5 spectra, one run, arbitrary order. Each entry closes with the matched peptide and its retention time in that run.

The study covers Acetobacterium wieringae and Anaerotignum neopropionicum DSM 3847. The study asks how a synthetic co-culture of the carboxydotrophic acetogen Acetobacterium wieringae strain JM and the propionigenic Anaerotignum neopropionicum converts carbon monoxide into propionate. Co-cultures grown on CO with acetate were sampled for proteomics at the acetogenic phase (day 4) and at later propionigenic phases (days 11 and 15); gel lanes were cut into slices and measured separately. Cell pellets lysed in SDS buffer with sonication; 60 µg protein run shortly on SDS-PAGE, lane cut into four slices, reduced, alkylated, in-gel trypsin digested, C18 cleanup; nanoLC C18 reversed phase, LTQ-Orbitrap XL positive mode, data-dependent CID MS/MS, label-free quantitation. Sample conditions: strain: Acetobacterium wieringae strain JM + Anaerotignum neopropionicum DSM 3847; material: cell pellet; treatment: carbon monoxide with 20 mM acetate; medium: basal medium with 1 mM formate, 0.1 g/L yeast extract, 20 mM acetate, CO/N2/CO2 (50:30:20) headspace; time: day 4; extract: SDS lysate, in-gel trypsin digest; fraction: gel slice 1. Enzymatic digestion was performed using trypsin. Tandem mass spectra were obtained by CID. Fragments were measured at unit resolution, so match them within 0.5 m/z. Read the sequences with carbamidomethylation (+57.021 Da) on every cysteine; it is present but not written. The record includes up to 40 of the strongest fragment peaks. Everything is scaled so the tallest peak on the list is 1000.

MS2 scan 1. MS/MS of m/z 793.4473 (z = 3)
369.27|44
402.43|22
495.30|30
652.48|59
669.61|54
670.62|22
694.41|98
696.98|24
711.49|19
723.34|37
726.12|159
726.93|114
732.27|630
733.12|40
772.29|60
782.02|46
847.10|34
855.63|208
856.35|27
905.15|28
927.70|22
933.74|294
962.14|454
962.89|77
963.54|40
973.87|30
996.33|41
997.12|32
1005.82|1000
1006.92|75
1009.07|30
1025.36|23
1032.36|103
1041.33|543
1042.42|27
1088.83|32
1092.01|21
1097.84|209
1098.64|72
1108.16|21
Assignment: ALLASGGVQEVM(ox)DLAAIAHLAAIK
Estimated probability: 99%
Lower-ranked matches: none in contention
Peak assignments:
1005.82 → y20^2
732.27 → y22^3
1041.33 → y21^2
962.14 → y19^2
933.74 → y18^2
1097.84 → y22^2
855.63 → y16^2
726.12 → y22-H2O^3
1032.36 → y21-H2O^2
694.41 → y21^3
652.48 → y6
669.61 → b8
369.27 → b4
723.34 → y7
495.30 → b6-H2O
905.15 → y17^2
670.62 → b8 M+1
402.43 → y4
Retention time: 51.3 min

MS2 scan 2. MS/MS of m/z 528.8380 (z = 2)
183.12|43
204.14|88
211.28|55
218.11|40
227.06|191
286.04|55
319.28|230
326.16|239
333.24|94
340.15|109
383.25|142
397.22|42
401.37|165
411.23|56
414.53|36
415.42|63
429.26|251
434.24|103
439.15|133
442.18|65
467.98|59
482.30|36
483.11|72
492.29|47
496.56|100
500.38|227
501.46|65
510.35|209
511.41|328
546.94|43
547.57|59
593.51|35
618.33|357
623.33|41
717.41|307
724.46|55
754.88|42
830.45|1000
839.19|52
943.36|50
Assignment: ILLVAITDAK
Estimated probability: 99%
Lower-ranked matches: none in contention
Peak assignments:
830.45 → y8
618.33 → y6
717.41 → y7
510.35 → b5
227.06 → b2
439.15 → b4
340.15 → b3
434.24 → y4
333.24 → y3
411.23 → a4
724.46 → b7
492.29 → b5-H2O
623.33 → b6
218.11 → y2
482.30 → a5
Retention time: 33.7 min

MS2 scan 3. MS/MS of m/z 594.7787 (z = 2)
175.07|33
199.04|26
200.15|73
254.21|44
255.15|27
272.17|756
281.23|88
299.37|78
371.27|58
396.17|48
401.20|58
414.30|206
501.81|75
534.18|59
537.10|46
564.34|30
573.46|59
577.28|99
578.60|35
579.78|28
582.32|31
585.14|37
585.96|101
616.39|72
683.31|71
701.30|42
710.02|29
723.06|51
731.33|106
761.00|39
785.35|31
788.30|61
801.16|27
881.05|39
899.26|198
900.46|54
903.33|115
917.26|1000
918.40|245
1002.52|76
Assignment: VSVDGDQTDPR
Estimated probability: 99%
Lower-ranked matches: none in contention
Peak assignments:
917.26 → b9
272.17 → y2
918.40 → b9 M+1
899.26 → b9-H2O
903.33 → y8
731.33 → y6
585.96 → parent-H2O^2
1002.52 → y9
501.81 → y9^2
616.39 → y5
683.31 → b7-H2O
788.30 → y7
401.20 → b4
254.21 → y2-H2O
701.30 → b7
175.07 → y1
785.35 → b8-NH3
Retention time: 11.7 min

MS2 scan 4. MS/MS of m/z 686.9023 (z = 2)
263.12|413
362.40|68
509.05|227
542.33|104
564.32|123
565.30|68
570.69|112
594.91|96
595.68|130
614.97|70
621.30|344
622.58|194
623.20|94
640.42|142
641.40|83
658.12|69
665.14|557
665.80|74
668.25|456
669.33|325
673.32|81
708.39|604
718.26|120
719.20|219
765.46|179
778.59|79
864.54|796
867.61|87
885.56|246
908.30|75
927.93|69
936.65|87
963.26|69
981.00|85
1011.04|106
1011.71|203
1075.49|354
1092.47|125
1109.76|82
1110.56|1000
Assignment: IALPSLLGVFVPM(ox)
Estimated probability: 99%
Lower-ranked matches: none in contention
Peak assignments:
1110.56 → b11
864.54 → b9
708.39 → b7
665.14 → y6
263.12 → y2
1075.49 → y10
509.05 → y4
1011.71 → b10
765.46 → b8
1092.47 → b11-H2O
778.59 → y7
362.40 → y3
Retention time: 57.7 min

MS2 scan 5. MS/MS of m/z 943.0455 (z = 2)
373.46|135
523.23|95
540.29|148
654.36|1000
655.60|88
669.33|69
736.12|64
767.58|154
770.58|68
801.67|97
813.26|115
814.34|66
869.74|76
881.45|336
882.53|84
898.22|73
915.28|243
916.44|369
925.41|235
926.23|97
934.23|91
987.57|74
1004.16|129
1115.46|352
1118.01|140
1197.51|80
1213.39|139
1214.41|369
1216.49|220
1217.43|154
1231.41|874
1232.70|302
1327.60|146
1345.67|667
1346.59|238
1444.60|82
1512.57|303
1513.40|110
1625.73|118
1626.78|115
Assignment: VLNNVETYANIPAIILK
Estimated probability: 99%
Lower-ranked matches: none in contention
Peak assignments:
654.36 → y6
1231.41 → b11
1345.67 → y12
1214.41 → b11-NH3
1115.46 → y10
881.45 → y8
1512.57 → b14
915.28 → b8-H2O
1346.59 → y12 M+1
1216.49 → y11
767.58 → y7
1217.43 → y11 M+1
540.29 → b5 or y5-NH3
1327.60 → y12-H2O
1213.39 → b11-H2O
1004.16 → b9
1625.73 → b15
1626.78 → b15 M+1
1513.40 → b14 M+1
523.23 → b5-NH3
934.23 → parent-H2O^2
882.53 → y8 M+1
1444.60 → y13
987.57 → b9-NH3
669.33 → b6
Retention time: 45.3 min